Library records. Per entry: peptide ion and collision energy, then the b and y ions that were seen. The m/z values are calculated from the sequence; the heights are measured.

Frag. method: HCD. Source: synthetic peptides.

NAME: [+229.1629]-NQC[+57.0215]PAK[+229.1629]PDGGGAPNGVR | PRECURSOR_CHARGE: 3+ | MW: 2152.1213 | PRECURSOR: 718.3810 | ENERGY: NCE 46
175.12: 48 [y1] / 274.19: 3 [y2] / 331.21: 9 [y3] / 344.21: 48 [b1] / 445.25: 4 [y4] / 472.27: 36 [b2] / 542.30: 17 [y5] / 579.33: 10 [b6 2+] / 613.34: 4 [y6] / 632.30: 31 [b3]
670.36: 5 [y7] / 677.38: 2 [y12 2+] / 685.37: 8 [b8 2+] / 727.38: 5 [y8] / 729.36: 5 [b4] / 742.39: 5 [b10 2+] / 770.90: 7 [b11 2+] / 784.41: 100 [y9] / 800.39: 14 [b5] / 806.42: 3 [b12 2+]
899.43: 8 [y10] / 996.49: 35 [y11] / 1521.83: 3 [y14]
$$$$

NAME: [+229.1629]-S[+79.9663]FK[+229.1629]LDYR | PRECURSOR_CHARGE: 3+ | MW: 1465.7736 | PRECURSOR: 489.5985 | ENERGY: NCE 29
175.12: 7 [y1] / 338.18: 100 [y2] / 397.17: 2 [b1] / 462.28: 1 [y5 2+] / 507.79: 3 [b4 2+] / 535.81: 3 [y6 2+] / 565.31: 56 [b5 2+] / 646.84: 1 [b6 2+]
$$$$

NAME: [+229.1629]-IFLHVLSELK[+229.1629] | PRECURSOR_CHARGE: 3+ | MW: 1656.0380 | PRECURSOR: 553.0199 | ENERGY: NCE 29
343.25: 1 [b1] / 370.74: 100 [b4 2+] / 376.28: 16 [y1] / 420.27: 41 [b5 2+] / 476.81: 15 [b6 2+] / 489.36: 18 [y2] / 490.32: 3 [b2] / 520.33: 4 [b7 2+] / 527.83: 2 [y7 2+] / 584.85: 4 [b8 2+]
603.41: 43 [b3] / 618.40: 10 [y3] / 641.39: 2 [b9 2+] / 705.43: 45 [y4] / 740.47: 17 [b4] / 818.52: 59 [y5] / 839.53: 3 [b5] / 917.59: 8 [y6]
$$$$

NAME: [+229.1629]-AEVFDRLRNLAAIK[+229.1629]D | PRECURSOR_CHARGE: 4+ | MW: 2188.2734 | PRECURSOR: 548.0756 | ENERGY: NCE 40
134.04: 6 [y1] / 301.21: 9 [b1] / 406.24: 19 [b8 3+] / 430.25: 41 [b2] / 444.25: 16 [b9 3+] / 466.96: 41 [y10 3+] / 474.26: 6 [b6 2+] / 481.95: 3 [b10 3+] / 491.30: 100 [y2] / 505.31: 6 [y11 3+]
505.63: 16 [b11 3+] / 529.32: 38 [b3] / 554.33: 3 [y12 3+] / 567.00: 9 [b13 3+] / 587.35: 28 [y13 3+] / 604.39: 34 [y3] / 621.89: 16 [y9 2+] / 665.88: 3 [b9 2+] / 675.42: 44 [y4] / 746.46: 12 [y5]
757.94: 12 [b11 2+] / 791.41: 25 [b5] / 793.45: 12 [b12 2+] / 850.00: 6 [b13 2+] / 859.55: 9 [y6]
$$$$

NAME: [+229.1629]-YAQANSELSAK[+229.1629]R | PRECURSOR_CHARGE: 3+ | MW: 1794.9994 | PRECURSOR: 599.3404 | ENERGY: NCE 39
175.12: 97 [y1] / 302.21: 12 [y3 2+] / 345.73: 13 [y4 2+] / 393.23: 61 [b1] / 402.27: 100 [y5 2+] / 464.27: 58 [b2] / 466.79: 9 [y6 2+] / 510.31: 12 [y7 2+] / 567.33: 15 [y8 2+] / 592.33: 87 [b3]
602.85: 16 [y9 2+] / 663.37: 46 [b4] / 666.88: 17 [y10 2+] / 690.45: 19 [y4] / 702.39: 59 [y11 2+] / 777.41: 26 [b5] / 803.53: 11 [y5] / 864.44: 15 [b6] / 993.48: 31 [b7] / 1019.60: 12 [y7]
1133.65: 14 [y8] / 1193.60: 5 [b9] / 1204.68: 11 [y9] / 1403.78: 5 [y11]
$$$$

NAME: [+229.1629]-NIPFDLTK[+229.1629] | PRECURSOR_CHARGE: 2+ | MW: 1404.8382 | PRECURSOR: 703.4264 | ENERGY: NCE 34
344.21: 75 [b1] / 376.28: 18 [y1] / 457.30: 100 [b2] / 475.28: 3 [y6 2+] / 477.32: 14 [y2] / 531.82: 2 [y7 2+] / 554.35: 2 [b3] / 590.41: 44 [y3] / 701.42: 4 [b4] / 705.43: 8 [y4]
816.45: 26 [b5] / 852.50: 5 [y5] / 929.53: 3 [b6] / 949.56: 78 [y6] / 1030.58: 3 [b7] / 1062.64: 7 [y7]
$$$$

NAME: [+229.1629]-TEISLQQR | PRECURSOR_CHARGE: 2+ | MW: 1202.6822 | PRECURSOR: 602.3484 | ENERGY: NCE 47
175.12: 76 [y1] / 303.18: 13 [y2] / 331.22: 27 [b1] / 431.24: 7 [y3] / 460.26: 100 [b2] / 544.32: 8 [y4] / 573.34: 52 [b3] / 631.35: 14 [y5] / 660.38: 92 [b4] / 744.44: 26 [y6]
773.46: 15 [b5] / 873.48: 11 [y7] / 901.52: 8 [b6]
$$$$

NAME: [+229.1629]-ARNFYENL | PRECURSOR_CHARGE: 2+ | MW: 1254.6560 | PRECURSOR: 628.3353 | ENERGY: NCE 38
132.10: 10 [y1] / 246.14: 14 [y2] / 301.21: 4 [b1] / 359.71: 20 [b4 2+] / 441.25: 24 [b5 2+] / 457.31: 3 [b2] / 505.77: 100 [b6 2+] / 562.79: 76 [b7 2+] / 718.42: 8 [b4] / 881.48: 9 [b5]
1010.53: 23 [b6] / 1124.57: 8 [b7]
$$$$

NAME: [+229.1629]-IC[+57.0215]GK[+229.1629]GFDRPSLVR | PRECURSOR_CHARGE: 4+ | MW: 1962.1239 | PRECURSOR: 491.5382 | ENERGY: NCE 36
175.12: 82 [y1] / 274.19: 8 [y2] / 286.18: 20 [y5 2+] / 343.25: 16 [b1] / 364.23: 68 [y6 2+] / 387.27: 11 [y3] / 421.75: 2 [y7 2+] / 459.29: 26 [b4 2+] / 464.93: 47 [b8 3+] / 468.62: 1 [y10 3+]
474.30: 27 [y4] / 487.62: 7 [y11 3+] / 487.80: 45 [b5 2+] / 495.28: 2 [y8 2+] / 497.28: 1 [b9 3+] / 503.28: 5 [b2] / 523.79: 5 [y9 2+] / 526.29: 17 [b10 3+] / 540.97: 26 [y12 3+] / 560.31: 3 [b3]
561.33: 18 [b6 2+] / 563.99: 27 [b11 3+] / 571.36: 100 [y5] / 597.01: 38 [b12 3+] / 618.84: 70 [b7 2+] / 696.89: 2 [b8 2+] / 727.46: 4 [y6] / 730.93: 1 [y11 2+] / 745.42: 2 [b9 2+] / 788.94: 4 [b10 2+]
810.95: 4 [y12 2+] / 845.48: 4 [b11 2+]
$$$$

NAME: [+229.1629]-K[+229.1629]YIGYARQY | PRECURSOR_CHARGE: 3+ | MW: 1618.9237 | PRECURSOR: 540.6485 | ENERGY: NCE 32
182.08: 16 [y1] / 294.22: 27 [b1 2+] / 310.14: 5 [y2] / 375.75: 49 [b2 2+] / 432.29: 43 [b3 2+] / 460.80: 37 [b4 2+] / 537.28: 8 [y4] / 542.33: 100 [b5 2+] / 577.85: 75 [b6 2+] / 655.90: 29 [b7 2+]
700.34: 9 [y5] / 757.36: 93 [y6] / 870.45: 34 [y7] / 1033.51: 45 [y8]
$$$$

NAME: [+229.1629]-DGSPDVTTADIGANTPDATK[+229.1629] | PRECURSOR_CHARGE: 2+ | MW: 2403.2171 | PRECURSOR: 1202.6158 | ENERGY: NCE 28
345.20: 100 [b1] / 376.28: 12 [y1] / 477.32: 7 [y2] / 489.25: 12 [b3] / 548.36: 52 [y3] / 701.33: 44 [b5] / 760.44: 33 [y5] / 800.40: 16 [b6] / 861.49: 13 [y6] / 901.45: 8 [b7]
958.49: 6 [y17 2+] / 975.53: 7 [y7] / 1002.49: 5 [b8] / 1073.53: 7 [b9] / 1103.59: 21 [y9] / 1188.56: 37 [b10] / 1216.67: 33 [y10] / 1301.64: 10 [b11] / 1331.70: 9 [y11] / 1429.70: 6 [b13]
1543.74: 8 [b14] / 1604.83: 7 [y14] / 1703.90: 7 [y15]
$$$$

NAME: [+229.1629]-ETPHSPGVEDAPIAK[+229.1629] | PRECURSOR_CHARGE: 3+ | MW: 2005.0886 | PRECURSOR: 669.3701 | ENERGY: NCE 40
329.23: 8 [y4 2+] / 347.69: 39 [b4 2+] / 359.21: 29 [b1] / 376.28: 47 [y1] / 391.21: 40 [b5 2+] / 439.73: 10 [b6 2+] / 447.31: 95 [y2] / 460.26: 100 [b2] / 468.24: 24 [b7 2+] / 557.31: 8 [b3]
560.40: 31 [y3] / 582.30: 4 [b9 2+] / 639.81: 7 [b10 2+] / 657.45: 98 [y4] / 675.33: 2 [b11 2+] / 694.37: 49 [b4] / 728.49: 27 [y5] / 780.40: 2 [b13 2+] / 781.40: 31 [b5] / 824.45: 2 [y14 2+]
843.51: 11 [y6] / 935.48: 2 [b7] / 972.56: 8 [y7] / 1071.62: 1 [y8] / 1128.65: 2 [y9] / 1225.70: 2 [y10] / 1278.62: 3 [b10]
$$$$